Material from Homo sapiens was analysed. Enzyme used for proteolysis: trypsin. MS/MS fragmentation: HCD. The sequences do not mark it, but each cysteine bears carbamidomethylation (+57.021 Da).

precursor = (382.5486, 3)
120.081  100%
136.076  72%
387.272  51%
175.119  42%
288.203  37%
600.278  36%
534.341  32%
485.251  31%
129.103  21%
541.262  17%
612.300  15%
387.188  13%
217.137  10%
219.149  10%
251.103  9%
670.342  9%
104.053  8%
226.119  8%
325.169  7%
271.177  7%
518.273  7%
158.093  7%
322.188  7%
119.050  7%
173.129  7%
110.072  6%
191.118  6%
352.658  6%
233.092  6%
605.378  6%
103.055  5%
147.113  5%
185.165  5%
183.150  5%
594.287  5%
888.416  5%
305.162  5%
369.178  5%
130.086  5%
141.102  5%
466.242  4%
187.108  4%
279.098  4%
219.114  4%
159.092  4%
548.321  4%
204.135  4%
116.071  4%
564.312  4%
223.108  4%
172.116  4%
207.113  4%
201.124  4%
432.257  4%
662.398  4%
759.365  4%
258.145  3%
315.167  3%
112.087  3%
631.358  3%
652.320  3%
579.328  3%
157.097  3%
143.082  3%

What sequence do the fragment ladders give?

Given a precursor m/z of 382.5486 and a charge of 3+, the neutral mass equals 1144.624 Da.

y series (read from the C-terminus; start 19.018, water plus a proton):
y1 175.119: +156.101 = R
y2 288.203: +113.084 = L/I
y3 387.272: +99.069 = V
y4 534.341: +147.069 = F
y5 605.378: +71.037 = A
y6 662.398: +57.020 = G
Delta mass, final y ion to intact peptide (MH+): 483.23 = a gap that this step does not resolve

b-ion ladder, read starting at the N-terminus, from a single proton (1.007):
b2 258.145: +257.138 = a gap consistent with E + K, or R + T
b3 387.188: +129.043 = E
b5 541.262: +154.074 = a gap consistent with G + P
b6 612.300: +71.038 = A
b7 759.365: +147.065 = F
Last b ion to MH+ minus water: 368.26 = a gap that this step does not resolve

Joining the ladders at b 387.188 and y 662.398: 97.05 = P

Sequence with mass gaps: <257.138>EPGAFVLR. I and L are not distinguished.

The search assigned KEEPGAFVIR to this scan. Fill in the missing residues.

257.138 = KE (calculated 257.138)
Its calculated mass is 1144.624 Da, and the precursor gives 1144.624.

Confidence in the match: very high
Peak annotations: immonium R-NH3 (112.087) | immonium F (120.081) | y1-NH3 (158.093) | y1 (175.119) | internal AF-CO (191.118) | internal AF (219.114) | internal PGA (226.119) | b2 (258.145) | y2-NH3 (271.177) | y2 (288.203) | b3-H2O (369.178) | b3 (387.188) | y3 (387.272) | y4 (534.341) | b5 (541.262) | b6-H2O (594.287) | y5 (605.378) | b6 (612.300) | y6 (662.398) | b7 (759.365)